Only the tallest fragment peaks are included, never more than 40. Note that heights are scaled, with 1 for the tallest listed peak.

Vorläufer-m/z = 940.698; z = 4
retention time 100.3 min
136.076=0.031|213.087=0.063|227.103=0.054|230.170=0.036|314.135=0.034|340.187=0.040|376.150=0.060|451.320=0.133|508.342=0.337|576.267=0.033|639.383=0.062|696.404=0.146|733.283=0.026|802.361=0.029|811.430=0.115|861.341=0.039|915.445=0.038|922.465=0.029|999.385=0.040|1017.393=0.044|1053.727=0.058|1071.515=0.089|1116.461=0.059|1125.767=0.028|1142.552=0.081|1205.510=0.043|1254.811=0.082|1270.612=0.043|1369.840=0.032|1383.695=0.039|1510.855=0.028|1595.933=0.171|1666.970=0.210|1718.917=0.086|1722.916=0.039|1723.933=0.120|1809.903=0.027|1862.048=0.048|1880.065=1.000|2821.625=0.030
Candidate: MNDDGTVQSSVAVGTPDYISPEILQAMEDGMGK(tmtpro)
Conf.: highly likely
Theoretical neutral mass: 3758.7650 Da; Explained intensity: 41%; Backbone bonds with an ion: 13 of 32; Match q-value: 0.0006; Species: Rattus norvegicus; Stretches of unproven order: M1-V7, S9-A12, V13-I19, S20-I23, M27-E28
Annotation: 451.32 = y1; 508.34 = y2; 639.38 = y3; 696.40 = y4; 811.43 = y5; 1071.52 = y7; 1142.55 = y8; 1270.61 = y9; 1383.70 = y10; 1809.90 = y14; 733.28 = b7; 861.34 = b8; 1205.51 = b12; 922.47 = y6-H2O; 1017.39 = b10-H2O; 1116.46 = b11-H2O; 314.14 = int TPD; 340.19 = int PEI; 376.15 = int PDY; 576.27 = int PDYIS; 136.08 = immonium Y

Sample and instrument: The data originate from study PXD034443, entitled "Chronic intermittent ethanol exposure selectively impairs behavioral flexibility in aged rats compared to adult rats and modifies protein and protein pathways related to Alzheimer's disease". Source organism: Rattus norvegicus. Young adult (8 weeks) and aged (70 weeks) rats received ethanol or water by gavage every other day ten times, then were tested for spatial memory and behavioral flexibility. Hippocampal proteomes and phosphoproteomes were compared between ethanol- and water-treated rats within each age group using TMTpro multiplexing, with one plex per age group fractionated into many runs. Recorded for this sample: material: hippocampus; time: young adult (8 weeks old at start); tmt mix: ethanol gavage and water gavage rats; fraction: 14. Proteins were subjected to digestion with trypsin. Note that the instrument was Q Exactive HF.